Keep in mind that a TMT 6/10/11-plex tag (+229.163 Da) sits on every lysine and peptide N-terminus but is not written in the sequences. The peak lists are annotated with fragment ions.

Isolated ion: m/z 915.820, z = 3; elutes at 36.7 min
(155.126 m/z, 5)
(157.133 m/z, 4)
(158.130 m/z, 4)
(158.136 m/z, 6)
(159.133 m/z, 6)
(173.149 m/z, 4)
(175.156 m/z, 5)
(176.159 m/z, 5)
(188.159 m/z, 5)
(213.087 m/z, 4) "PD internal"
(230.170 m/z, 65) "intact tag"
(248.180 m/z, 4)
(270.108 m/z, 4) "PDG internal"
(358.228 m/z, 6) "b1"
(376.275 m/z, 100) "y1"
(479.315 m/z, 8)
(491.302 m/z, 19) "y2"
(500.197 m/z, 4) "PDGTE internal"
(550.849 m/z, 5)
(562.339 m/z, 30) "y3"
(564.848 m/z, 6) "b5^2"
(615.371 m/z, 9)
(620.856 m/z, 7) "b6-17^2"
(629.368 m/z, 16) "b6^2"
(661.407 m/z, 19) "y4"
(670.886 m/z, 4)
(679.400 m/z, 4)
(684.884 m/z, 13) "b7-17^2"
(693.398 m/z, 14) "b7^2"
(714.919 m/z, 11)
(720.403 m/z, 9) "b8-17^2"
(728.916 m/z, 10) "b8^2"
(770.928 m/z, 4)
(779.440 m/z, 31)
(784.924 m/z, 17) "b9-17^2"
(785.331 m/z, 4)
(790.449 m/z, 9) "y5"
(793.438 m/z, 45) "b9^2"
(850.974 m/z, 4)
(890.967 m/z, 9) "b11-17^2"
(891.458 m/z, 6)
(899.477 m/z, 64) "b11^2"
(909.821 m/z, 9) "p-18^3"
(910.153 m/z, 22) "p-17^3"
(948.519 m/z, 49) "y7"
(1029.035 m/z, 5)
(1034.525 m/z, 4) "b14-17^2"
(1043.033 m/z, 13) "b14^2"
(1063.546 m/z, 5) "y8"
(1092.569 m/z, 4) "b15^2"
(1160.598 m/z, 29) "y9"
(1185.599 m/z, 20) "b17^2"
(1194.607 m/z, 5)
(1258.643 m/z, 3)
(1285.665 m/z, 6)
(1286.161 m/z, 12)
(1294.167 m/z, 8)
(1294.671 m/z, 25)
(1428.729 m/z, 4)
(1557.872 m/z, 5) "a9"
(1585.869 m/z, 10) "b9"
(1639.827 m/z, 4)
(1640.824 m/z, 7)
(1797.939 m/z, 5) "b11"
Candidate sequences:
1. QKQREEQAEPDGTEVADK, probability 0.99
PTMs: only the fixed ones
Formula: C107[13C]12H196N29[15N]3O41
Calculated mass: 2744.4549 Da
Intensity explained: 75%
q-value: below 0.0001
Measured neutral mass: 2744.438 Da
Residues the ladder does not order: K2-E5, G12-T13

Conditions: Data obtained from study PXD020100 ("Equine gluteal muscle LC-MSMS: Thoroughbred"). Sample from Equus caballus. Snap-frozen gluteus medius lysed in RIPA with protease inhibitors, FASP trypsin digestion, TMT11 labelling, fractionation, 125 min PepMap RSLC nanoLC, Q Exactive HF-X, top-20 HCD (120k MS1, 45k MS2). Conditions of this sample: strain: Thoroughbred; material: gluteus medius muscle; mixed groups: 5 RER-susceptible and 5 control horses in one TMT11 multiplex. Protease used: trypsin.